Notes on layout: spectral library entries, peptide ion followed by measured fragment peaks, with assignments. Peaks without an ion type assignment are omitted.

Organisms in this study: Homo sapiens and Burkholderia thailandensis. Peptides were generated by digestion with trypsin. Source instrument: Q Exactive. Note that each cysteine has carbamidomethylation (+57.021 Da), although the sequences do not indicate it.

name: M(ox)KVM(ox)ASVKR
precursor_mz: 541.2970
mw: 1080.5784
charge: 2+
masses: [175.119,212.139,276.137,311.208,375.207,403.731,509.298,560.351,643.389,707.383,742.457,806.455]
heights: [26,14,9,10,16,8,100,9,25,18,25,25]
ion: ["y_1","b_2-64","b_2","b_3-64","b_3","y_7^2","prec-64^2","y_5","y_6-64","y_6","y_7-64","y_7"]
Estimated probability: 0.99

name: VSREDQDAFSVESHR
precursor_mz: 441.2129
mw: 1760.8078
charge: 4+
masses: [101.071,102.055,110.072,120.081,158.093,159.113,175.119,187.108,312.178,314.164,357.679,399.209,431.214,488.210,528.253,587.282,627.324,714.358,830.361,861.415]
heights: [6,7,13,100,16,14,44,5,5,5,12,18,6,12,32,6,18,26,5,6]
ion: ["imm(Q)","imm(E)","imm(H)","imm(F)","y_1-17","a_2","y_1","b_2","y_2","y_5^2","y_6^2","y_3","y_7^2","int. SRED","y_4","b_5","y_5","y_6","b_7","y_7"]
Estimated probability: 0.90

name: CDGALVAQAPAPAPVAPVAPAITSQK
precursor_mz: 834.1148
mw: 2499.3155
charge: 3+
masses: [129.102,147.113,240.135,266.151,268.166,333.086,337.187,339.203,357.176,365.218,404.123,436.256,463.253,506.295,517.206,533.310,541.814,542.316,616.274,639.876,687.318,744.426,869.385,886.409,914.529,1011.587,1054.501,1082.624,1222.587,1278.746]
heights: [6,8,7,6,56,6,16,7,5,12,10,15,10,21,10,5,5,6,18,19,8,49,7,27,8,100,17,22,16,17]
ion: ["y_1-18","y_1","int. APA","int. PAP","int. APV","b_3","int. APAP","int. APVA","int. DGAL","int. PAPV","b_4","int. PAPVA","y_4","y_10^2","b_5","y_11-17^2","y_11^2","y_11^2 13C","b_6","y_13^2","b_7","y_7","b_9-17","b_9","y_9","y_10","b_11","y_11","b_13","y_13"]
Estimated probability: 0.99

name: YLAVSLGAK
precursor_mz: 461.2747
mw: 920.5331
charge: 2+
masses: [129.102,130.087,136.076,143.118,147.113,157.134,171.113,185.128,201.124,218.150,249.160,258.145,275.171,277.155,329.182,348.193,388.257,475.288,574.358,645.393,758.479]
heights: [12,8,100,4,10,4,3,4,3,4,60,5,9,15,3,3,5,15,11,64,11]
ion: ["y_1-18","y_1-17","imm(Y)","int. AV-28","y_1","int. LA-28","int. AV","int. LA","y_2-17","y_2","a_2","y_3-17","y_3","b_2","int. SLGA","b_3","y_4","y_5","y_6","y_7","y_8"]
Estimated probability: 0.99

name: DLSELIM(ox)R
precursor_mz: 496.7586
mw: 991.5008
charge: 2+
masses: [102.055,158.093,175.119,189.087,199.072,199.181,201.123,217.082,227.176,229.118,258.156,298.139,305.127,312.156,316.151,322.154,330.166,371.241,373.699,382.704,427.182,435.239,445.198,484.325,487.751,540.266,548.323,613.366,659.353,677.367,700.399,746.385,764.397]
heights: [1,1,7,5,2,1,100,9,1,20,3,5,1,2,3,6,4,8,1,1,3,12,2,12,1,1,19,10,1,7,45,1,35]
ion: ["imm(E)","y_1-17","y_1","int. SE-28","int. SE-18","int. LI-28","a_2","int. SE","int. LI","b_2","y_2-64","b_3-18","y_2-17","int. LSE-18","b_3","y_2","int. LSE","y_3-64","y_6-18^2","y_6^2","b_4-18","y_3","b_4","y_4-64","prec-18^2","b_5-18","y_4","y_5-64","y_5-18","y_5","y_6-64","y_6-18","y_6"]
Estimated probability: 0.99

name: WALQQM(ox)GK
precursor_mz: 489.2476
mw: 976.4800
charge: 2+
masses: [101.071,129.102,159.092,204.135,230.129,258.124,287.171,351.169,415.230,461.218,462.203,479.229,480.733,543.287,590.263,607.286,656.373,720.371,727.410,791.409]
heights: [7,11,100,8,42,44,7,14,6,8,11,16,16,8,19,23,36,52,31,42]
ion: ["imm(Q)","y_1-18","imm(W)","y_2","a_2","b_2","y_3-64","y_3","y_4-64","y_4-18","y_4-17","y_4","prec-17^2","y_5-64","y_5-17","y_5","y_6-64","y_6","y_7-64","y_7"]
Estimated probability: 0.99